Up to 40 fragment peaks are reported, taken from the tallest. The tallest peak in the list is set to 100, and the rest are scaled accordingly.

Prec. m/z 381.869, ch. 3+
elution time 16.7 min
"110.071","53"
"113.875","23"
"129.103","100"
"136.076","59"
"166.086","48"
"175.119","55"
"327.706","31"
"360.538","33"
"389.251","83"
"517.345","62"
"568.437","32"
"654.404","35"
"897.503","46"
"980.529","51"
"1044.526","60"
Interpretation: VM(ox)DQHKLTR
Confidence: 0.99
Modifications: oxidation on M2; Elemental formula: C47H82N16O15S; Explained intensity: 60%; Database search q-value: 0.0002; Organism: Homo sapiens; Order not fixed by the main ion series: M2-Q4, L7-T8
Peak identities: 175.12 y1, 389.25 y3, 517.35 y4, 654.40 y5, 327.71 y5++, 1044.53 y8, 980.53 y8-CH4SO, 360.54 prec-CH4SO+++, 110.07 H immonium

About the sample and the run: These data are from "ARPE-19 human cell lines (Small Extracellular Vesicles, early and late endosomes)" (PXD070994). Derived from Homo sapiens. The sample: strain: ARPE-19; material: late endosomes; genotype: wild type. Proteolytic enzyme: trypsin. MS used: Q Exactive HF.